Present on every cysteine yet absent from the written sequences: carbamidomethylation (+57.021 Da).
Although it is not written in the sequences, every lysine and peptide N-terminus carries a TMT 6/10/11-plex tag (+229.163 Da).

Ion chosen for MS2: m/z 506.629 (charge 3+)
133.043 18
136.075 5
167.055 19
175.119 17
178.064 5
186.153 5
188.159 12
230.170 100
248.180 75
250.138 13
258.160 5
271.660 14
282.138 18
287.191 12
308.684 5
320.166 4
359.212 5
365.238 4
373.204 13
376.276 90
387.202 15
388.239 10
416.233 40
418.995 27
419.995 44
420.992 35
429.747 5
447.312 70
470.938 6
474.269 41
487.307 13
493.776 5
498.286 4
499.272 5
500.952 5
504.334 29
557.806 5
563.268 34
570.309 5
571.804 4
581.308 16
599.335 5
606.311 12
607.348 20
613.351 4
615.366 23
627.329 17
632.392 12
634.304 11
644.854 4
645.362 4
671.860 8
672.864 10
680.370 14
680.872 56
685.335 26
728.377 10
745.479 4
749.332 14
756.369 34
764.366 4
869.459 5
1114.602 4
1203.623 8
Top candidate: EREELQQK
Posterior probability: 0.99
Other possibilities: -
Formula: C59[13C]8H114N16[15N]2O21 | Theoretical neutral mass: 1516.8615 Da | Bond coverage: 6 of 7 | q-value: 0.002 | Species: Homo sapiens | Neutral mass: 1516.865 Da
Peak identities: 230.17 -> whole tag, 376.28 -> y(1), 756.37 -> b(4)-NH3, 504.33 -> y(2), 615.37 -> y(3)-NH3, 627.33 -> b(3)-NH3, 387.20 -> b(4)(2+), 487.31 -> y(2)-NH3, 632.39 -> y(3), 500.95 -> p-NH3(3+), 869.46 -> b(5)-NH3, 359.21 -> b(1), 493.78 -> y(6)-NH3(2+), 258.16 -> b(2)(2+), 498.29 -> b(2)-NH3, 745.48 -> y(4), 571.80 -> b(7)(2+)

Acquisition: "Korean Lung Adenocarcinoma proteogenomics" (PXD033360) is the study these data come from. The sample was taken from Homo sapiens. Sample conditions: material: lung tissue; clinical group: never-smoker lung adenocarcinoma without EGFR or ALK alteration; extract: tryptic peptides, high-pH reversed-phase fraction, global proteome; fraction: 17. Proteolysis: trypsin. Which instrument and fragmentation? Q Exactive and HCD.